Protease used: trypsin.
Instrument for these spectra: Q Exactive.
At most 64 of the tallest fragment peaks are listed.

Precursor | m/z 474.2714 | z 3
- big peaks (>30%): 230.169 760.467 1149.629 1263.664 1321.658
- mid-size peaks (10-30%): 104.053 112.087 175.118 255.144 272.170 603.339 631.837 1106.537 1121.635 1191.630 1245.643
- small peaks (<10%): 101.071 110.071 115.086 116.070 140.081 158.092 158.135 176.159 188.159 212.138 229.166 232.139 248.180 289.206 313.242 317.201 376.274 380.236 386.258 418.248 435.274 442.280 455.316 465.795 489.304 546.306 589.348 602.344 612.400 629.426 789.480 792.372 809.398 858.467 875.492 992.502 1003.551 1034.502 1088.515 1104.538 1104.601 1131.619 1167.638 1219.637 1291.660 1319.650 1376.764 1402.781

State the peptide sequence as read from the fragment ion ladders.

Taking the precursor at m/z 474.2714 with its charge of 3+, we get a neutral mass of 1419.792 Da.

For the y series, read from the C-terminus and start from water plus a proton (19.018):
y1 175.118: +156.100 = R
y2 272.170: +97.052 = P
y3 629.426: +357.256 = K(+229.16)
y4 760.467: +131.041 = M
y5 875.492: +115.025 = D
y6 1003.551: +128.059 = Q
y7 1104.601: +101.050 = T
Interval from the last y ion to the full peptide (MH+): 316.20 = S with the terminal +229.16

b series (read from the N-terminus; start 1.007, a proton):
b1 317.201: +316.194 = S with the terminal +229.16
b2 418.248: +101.047 = T
b3 546.306: +128.058 = Q
b5 792.372: +246.066 = maybe D + M; order not shown
b6 1149.629: +357.257 = K(+229.16)
From the final b ion to the full peptide (MH+, water subtracted): 253.16 = maybe P + R; order not shown

(tmt)-STQDMK(tmt)PR matches; calculated mass 1419.791 Da.

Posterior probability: 99%
Annotated peaks: 175.118 = y1 | 272.170 = y2 | 629.426 = y3 | 760.467 = y4 | 875.492 = y5 | 1003.551 = y6 | 1104.601 = y7 | 317.201 = b1 | 418.248 = b2 | 546.306 = b3 | 792.372 = b5 | 1149.629 = b6 | 158.092 = y1-NH3 | 255.144 = y2-NH3 | 612.400 = y3-NH3 | 858.467 = y5-NH3 | 1131.619 = b6-H2O | 289.206 = a1 | 1121.635 = a6 | 101.071 = Imm-Q | 104.053 = Imm-M | 112.087 = Imm-R-NH3 | 230.169 = cleaved tag